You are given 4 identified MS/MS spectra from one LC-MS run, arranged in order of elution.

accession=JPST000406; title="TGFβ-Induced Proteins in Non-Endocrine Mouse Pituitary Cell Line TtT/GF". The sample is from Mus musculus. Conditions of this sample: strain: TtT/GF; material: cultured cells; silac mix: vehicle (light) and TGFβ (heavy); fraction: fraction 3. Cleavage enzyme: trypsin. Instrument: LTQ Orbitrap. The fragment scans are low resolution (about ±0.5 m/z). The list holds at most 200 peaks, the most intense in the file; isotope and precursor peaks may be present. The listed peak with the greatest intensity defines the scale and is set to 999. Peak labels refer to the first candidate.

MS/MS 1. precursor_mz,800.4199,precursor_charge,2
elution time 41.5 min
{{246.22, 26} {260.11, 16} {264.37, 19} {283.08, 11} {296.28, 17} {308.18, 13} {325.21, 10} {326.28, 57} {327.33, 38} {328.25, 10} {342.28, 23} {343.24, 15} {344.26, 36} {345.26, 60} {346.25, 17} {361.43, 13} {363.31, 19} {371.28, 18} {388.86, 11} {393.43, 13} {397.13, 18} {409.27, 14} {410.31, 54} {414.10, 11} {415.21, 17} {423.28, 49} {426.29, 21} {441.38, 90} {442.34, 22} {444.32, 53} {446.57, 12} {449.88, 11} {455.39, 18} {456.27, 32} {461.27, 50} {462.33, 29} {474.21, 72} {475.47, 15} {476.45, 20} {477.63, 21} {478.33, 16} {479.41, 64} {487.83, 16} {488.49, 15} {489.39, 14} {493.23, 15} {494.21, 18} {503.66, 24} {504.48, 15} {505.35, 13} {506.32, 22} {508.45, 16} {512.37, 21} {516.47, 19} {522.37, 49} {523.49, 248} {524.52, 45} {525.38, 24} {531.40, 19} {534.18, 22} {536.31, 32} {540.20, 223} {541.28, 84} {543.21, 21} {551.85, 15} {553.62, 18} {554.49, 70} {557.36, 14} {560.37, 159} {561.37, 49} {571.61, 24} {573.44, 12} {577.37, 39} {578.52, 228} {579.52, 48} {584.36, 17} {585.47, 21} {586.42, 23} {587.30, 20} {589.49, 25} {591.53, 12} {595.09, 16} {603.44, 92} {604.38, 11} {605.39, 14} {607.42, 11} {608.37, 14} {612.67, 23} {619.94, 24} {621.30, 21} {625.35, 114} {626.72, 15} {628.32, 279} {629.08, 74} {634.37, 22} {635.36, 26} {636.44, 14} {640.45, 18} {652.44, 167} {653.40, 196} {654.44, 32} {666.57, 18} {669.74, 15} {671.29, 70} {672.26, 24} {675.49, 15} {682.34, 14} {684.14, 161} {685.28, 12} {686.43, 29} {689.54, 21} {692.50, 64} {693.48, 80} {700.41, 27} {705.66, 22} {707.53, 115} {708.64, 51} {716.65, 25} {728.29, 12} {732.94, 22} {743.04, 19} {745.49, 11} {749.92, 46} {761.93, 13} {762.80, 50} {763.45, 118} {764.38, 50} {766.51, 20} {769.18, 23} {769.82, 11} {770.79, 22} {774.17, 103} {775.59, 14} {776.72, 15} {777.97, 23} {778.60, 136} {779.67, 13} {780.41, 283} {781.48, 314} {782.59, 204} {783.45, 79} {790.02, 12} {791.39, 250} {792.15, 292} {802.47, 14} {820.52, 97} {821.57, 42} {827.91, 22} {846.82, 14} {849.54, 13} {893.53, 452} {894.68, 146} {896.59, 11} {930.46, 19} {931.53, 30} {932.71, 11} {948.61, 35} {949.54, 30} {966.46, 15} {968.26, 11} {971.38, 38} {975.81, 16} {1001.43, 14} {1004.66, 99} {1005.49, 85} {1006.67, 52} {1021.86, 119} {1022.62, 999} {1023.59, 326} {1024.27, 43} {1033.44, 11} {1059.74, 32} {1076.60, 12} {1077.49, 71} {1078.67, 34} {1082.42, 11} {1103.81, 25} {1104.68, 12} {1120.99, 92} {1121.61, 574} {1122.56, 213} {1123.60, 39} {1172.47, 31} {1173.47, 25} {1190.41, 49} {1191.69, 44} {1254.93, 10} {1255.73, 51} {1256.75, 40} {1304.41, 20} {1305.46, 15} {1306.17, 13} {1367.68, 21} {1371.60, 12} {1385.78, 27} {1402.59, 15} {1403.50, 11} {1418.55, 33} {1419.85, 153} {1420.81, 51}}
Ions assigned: 345.26 (b3); 410.31 (y3); 461.27 (b4-H2O); 479.41 (b4); 506.32 (y4-NH3); 523.49 (y4); 524.52 (y4 M+1); 560.37 (b5-H2O); 578.52 (b5); 579.52 (b5 M+1); 628.32 (y10²⁺); 635.36 (y5-NH3); 636.44 (y5-NH3 M+1); 652.44 (y5); 684.14 (y11-H2O²⁺); 689.54 (b6-H2O); 707.53 (b6); 708.64 (b6 M+1); 763.45 (y6-NH3); 764.38 (y6-NH3 M+1); 780.41 (y6); 791.39 (p-H2O²⁺); 820.52 (b7); 821.57 (b7 M+1); 893.53 (y7); 894.68 (y7 M+1); 931.53 (b8-NH3); 932.71 (b8-NH3 M+1); 948.61 (b8); 1004.66 (y8-H2O); 1022.62 (y8); 1023.59 (y8 M+1); 1121.61 (y9); 1122.56 (y9 M+1); 1255.73 (y10); 1256.75 (y10 M+1); 1419.85 (b12); 1420.81 (b12 M+1)
Peptide: TNEK[Label:13C(6)]VELQELNDR[Label:13C(6)]
ID confidence: 0.99
Other possibilities: none in contention
Modified residues: a heavy SILAC label on K4 and a heavy SILAC label on R13
Elemental formula: C53[13C]12H110N20O26
Intensity explained: 51%

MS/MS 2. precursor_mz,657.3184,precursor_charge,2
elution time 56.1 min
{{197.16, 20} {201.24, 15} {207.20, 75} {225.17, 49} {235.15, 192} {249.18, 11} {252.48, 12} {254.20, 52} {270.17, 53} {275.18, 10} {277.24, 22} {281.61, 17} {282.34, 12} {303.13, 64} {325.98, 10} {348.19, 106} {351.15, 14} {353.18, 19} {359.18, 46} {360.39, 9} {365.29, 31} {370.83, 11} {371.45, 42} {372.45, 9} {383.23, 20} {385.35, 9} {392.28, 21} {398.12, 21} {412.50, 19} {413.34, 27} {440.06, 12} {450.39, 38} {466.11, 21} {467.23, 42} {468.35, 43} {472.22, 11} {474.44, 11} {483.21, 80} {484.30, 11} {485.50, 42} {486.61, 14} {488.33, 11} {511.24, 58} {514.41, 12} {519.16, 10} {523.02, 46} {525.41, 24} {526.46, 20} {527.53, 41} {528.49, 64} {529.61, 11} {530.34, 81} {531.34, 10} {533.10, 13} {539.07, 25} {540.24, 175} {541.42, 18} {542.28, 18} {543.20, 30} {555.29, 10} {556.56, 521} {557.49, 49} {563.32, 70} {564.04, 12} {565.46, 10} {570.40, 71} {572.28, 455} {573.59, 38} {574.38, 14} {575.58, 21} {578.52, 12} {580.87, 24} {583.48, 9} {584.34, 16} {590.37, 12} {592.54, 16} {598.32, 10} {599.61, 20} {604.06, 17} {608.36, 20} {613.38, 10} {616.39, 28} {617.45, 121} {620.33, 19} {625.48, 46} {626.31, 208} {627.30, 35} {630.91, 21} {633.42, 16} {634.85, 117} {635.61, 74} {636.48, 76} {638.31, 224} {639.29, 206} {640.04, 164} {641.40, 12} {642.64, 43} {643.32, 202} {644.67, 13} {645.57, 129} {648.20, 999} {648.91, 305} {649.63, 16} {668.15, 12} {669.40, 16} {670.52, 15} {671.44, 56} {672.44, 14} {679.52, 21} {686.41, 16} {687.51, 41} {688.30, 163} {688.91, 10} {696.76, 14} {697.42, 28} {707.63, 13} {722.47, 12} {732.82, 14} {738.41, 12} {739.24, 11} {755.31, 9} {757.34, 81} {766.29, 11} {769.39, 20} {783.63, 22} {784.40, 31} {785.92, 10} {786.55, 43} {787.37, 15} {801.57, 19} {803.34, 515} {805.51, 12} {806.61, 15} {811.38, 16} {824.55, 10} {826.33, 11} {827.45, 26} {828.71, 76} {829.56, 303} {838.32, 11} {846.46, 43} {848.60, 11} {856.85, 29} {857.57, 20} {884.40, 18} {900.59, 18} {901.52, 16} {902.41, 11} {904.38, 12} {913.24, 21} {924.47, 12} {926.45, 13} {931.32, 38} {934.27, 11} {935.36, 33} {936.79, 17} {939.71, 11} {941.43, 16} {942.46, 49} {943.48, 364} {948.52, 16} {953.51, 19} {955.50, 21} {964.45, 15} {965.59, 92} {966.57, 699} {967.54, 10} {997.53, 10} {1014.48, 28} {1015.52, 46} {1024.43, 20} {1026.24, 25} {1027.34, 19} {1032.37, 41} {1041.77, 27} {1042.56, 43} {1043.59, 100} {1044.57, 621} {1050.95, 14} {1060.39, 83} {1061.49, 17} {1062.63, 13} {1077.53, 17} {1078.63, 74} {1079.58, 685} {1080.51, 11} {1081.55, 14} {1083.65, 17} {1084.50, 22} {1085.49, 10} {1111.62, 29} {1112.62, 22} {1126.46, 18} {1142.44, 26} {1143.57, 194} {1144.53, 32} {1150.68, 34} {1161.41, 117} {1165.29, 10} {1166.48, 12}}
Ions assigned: 207.20 (a2); 235.15 (b2); 254.20 (y2); 348.19 (b3); 365.29 (y3-H2O); 383.23 (y3); 483.21 (a4); 511.24 (b4); 530.34 (y4); 531.34 (y4 M+1); 540.24 (y9²⁺); 617.45 (y5); 626.31 (b5); 627.30 (b5 M+1); 648.20 (p-H2O²⁺); 688.30 (y6); 697.42 (b6); 784.40 (b7); 803.34 (y7); 931.32 (b8); 966.57 (y8); 967.54 (y8 M+1); 1042.56 (b9-H2O); 1060.39 (b9); 1061.49 (b9 M+1); 1079.58 (y9); 1080.51 (y9 M+1); 1143.57 (b10-H2O); 1144.53 (b10-H2O M+1); 1150.68 (y10); 1161.41 (b10)
Peptide: YALYDASFETK[Label:13C(6)]
ID confidence: 0.99
Other possibilities: none in contention
Modified residues: a heavy SILAC label on K11
Elemental formula: C55[13C]6H86N12O20
Intensity explained: 40%
Species: Mus musculus

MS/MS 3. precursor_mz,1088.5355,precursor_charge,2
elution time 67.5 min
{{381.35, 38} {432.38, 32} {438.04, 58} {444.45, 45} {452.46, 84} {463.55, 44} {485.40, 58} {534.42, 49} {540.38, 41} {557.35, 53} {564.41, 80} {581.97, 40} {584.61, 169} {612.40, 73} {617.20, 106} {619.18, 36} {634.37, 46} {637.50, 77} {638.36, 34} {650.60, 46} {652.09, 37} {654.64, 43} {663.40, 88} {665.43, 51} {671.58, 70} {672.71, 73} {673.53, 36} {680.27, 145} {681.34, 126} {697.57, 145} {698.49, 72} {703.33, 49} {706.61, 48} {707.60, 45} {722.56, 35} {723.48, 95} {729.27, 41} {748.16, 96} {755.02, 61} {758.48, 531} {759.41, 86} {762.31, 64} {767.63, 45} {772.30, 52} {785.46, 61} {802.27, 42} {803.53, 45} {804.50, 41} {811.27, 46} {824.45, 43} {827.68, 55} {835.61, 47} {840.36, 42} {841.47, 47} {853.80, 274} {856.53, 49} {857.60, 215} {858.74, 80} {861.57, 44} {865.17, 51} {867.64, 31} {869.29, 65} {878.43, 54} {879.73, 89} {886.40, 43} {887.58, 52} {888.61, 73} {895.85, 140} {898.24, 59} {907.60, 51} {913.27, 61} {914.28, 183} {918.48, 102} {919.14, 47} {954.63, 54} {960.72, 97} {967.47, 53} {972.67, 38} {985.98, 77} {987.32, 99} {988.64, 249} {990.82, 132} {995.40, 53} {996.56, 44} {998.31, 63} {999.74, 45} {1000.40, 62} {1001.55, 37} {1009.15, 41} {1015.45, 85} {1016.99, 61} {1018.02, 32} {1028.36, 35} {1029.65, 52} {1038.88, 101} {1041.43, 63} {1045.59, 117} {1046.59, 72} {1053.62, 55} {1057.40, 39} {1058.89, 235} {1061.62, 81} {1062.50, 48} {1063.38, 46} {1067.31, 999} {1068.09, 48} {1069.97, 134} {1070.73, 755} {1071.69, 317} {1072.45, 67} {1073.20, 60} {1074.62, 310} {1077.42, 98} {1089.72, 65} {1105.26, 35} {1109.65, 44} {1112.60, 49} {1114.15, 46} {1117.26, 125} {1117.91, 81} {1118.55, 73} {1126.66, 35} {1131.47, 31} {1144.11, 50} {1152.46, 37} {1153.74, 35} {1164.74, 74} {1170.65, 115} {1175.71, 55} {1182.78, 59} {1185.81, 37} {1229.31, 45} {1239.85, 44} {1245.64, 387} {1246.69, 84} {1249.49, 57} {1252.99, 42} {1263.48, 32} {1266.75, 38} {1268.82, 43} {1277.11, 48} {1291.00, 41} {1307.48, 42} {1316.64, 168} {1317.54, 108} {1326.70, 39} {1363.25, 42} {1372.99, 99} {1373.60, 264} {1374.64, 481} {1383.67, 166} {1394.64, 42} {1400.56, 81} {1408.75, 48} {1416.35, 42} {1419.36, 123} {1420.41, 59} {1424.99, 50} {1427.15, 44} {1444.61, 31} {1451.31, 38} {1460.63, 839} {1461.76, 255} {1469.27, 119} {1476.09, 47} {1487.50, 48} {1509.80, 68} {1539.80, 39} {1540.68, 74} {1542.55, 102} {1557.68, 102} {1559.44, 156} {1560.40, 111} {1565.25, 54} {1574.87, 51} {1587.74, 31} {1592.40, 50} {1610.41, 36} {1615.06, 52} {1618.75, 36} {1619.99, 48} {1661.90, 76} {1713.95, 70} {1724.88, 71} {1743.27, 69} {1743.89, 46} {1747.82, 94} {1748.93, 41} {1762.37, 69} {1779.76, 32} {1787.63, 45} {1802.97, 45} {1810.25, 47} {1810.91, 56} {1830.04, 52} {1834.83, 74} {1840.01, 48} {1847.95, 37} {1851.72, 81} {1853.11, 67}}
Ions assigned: 584.61 (y6); 617.20 (b6); 758.48 (y8); 759.41 (y8 M+1); 785.46 (b8-H2O); 803.53 (b8); 857.60 (y9); 858.74 (y9 M+1); 988.64 (y10); 1170.65 (b12-H2O); 1245.64 (y12); 1246.69 (y12 M+1); 1316.64 (y13); 1317.54 (y13 M+1); 1373.60 (y14); 1400.56 (b14-H2O); 1460.63 (y15); 1461.76 (y15 M+1); 1661.90 (b17-H2O); 1747.82 (y18); 1748.93 (y18 M+1); 1834.83 (y19); 1847.95 (b19-H2O)
Peptide: ELVSSTVSGAQEMVSSSVSSAK[Label:13C(6)]
ID confidence: 0.99
Other possibilities: none in contention
Modified residues: a heavy SILAC label on K22
Elemental formula: C82[13C]6H152N24O37S
Intensity explained: 23%
Species: Mus musculus

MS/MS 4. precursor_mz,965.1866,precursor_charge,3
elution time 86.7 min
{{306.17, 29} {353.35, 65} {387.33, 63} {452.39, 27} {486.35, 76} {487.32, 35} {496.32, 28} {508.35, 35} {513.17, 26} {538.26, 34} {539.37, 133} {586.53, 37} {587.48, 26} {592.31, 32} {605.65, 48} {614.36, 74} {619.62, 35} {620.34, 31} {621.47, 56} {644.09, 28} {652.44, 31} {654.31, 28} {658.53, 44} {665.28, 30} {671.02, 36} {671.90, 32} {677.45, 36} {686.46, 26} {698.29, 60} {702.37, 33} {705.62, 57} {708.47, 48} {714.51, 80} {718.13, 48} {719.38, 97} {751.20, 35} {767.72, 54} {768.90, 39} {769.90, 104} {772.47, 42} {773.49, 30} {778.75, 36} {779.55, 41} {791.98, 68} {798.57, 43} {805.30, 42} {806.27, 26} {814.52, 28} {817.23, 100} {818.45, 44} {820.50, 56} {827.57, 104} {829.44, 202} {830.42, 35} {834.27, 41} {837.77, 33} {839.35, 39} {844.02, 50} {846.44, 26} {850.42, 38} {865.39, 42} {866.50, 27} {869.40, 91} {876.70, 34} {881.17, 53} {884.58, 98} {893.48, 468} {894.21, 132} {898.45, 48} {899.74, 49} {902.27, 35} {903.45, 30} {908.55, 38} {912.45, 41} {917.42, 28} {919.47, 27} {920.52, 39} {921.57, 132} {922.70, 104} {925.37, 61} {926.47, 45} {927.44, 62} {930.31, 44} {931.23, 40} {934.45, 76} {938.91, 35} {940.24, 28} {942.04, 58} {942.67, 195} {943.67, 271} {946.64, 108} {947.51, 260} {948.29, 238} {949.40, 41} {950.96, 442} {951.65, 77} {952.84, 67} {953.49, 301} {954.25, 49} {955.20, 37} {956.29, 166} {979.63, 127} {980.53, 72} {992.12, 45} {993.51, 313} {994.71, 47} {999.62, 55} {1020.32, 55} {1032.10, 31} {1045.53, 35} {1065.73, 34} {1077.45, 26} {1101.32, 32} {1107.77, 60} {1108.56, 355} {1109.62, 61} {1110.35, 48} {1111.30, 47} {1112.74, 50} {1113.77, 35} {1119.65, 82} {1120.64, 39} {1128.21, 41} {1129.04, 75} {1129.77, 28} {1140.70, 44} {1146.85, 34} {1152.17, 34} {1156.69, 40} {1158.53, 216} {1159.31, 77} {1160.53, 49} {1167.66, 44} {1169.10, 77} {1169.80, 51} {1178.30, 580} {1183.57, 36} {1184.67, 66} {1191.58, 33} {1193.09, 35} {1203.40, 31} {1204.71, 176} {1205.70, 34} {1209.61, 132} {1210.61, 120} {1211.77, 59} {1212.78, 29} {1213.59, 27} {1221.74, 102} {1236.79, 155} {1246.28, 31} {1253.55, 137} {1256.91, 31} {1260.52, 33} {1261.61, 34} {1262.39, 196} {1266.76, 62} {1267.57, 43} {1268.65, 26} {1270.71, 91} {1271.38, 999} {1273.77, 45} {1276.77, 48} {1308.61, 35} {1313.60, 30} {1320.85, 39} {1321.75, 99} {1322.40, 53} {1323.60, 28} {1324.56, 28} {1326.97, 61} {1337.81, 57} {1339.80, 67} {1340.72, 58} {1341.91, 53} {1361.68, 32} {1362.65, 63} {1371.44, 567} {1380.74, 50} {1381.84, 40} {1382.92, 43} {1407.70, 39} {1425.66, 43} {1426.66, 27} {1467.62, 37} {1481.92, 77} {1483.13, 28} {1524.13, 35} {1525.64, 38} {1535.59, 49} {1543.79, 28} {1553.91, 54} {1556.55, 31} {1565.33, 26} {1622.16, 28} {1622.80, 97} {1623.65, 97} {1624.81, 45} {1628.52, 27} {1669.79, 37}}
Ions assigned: 353.35 (y3); 452.39 (y4); 486.35 (b4); 539.37 (y5); 714.51 (b13²⁺); 769.90 (b14-H2O²⁺); 829.44 (b15²⁺); 869.40 (y16²⁺); 884.58 (b16-H2O²⁺); 893.48 (b16²⁺); 950.96 (b17²⁺); 993.51 (y9); 1108.56 (y10); 1109.62 (y10 M+1); 1119.65 (b20-H2O²⁺); 1156.69 (b10); 1178.30 (b21²⁺); 1204.71 (y22²⁺); 1209.61 (b11-H2O); 1210.61 (b11-H2O M+1); 1221.74 (b22²⁺); 1236.79 (y11); 1262.39 (b23-H2O²⁺); 1271.38 (b23²⁺); 1321.75 (b24²⁺); 1371.44 (b25²⁺)
Peptide: R[Label:13C(6)]PLIDQVVQTALSETQDPEEVSVTVK[Label:13C(6)]
ID confidence: 0.99
Other possibilities: none in contention
Modified residues: a heavy SILAC label on R1 and a heavy SILAC label on K26
Elemental formula: C112[13C]12H209N33O45
Intensity explained: 38%